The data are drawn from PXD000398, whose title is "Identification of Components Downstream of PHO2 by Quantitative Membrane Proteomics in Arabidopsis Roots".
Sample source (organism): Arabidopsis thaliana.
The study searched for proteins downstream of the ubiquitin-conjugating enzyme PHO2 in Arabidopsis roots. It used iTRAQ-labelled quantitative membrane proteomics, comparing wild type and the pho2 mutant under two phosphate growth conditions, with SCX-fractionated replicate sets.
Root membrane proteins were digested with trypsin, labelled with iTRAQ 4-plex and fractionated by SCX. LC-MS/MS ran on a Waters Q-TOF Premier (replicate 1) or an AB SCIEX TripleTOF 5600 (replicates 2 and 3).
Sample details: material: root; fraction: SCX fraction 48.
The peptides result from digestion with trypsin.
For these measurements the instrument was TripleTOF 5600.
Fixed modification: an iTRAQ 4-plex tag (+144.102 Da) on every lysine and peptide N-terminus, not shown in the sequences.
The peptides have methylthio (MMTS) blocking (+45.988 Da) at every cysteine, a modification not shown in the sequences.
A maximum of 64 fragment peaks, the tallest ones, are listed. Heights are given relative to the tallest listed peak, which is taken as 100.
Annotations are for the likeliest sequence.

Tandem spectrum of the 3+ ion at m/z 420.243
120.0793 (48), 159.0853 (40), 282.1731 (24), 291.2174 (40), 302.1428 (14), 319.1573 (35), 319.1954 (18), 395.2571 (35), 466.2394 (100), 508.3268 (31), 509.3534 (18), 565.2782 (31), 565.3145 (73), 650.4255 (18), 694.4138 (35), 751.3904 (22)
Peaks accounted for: 120.0793 [imm F], 282.1731 [b(1)], 302.1428 [y(3)-NH3], 395.2571 [b(2)], 466.2394 [y(4)], 508.3268 [b(3)], 565.3145 [y(5)], 694.4138 [b(4)], 751.3904 [y(6)]
Sequence: HILWVFSGR
Conf.: 99%
Mods: only the fixed ones
Molecular formula: C58[13C]3H91N16[15N]O12
Monoisotopic mass: 1257.7104 Da
Cleavages seen: 5 of 8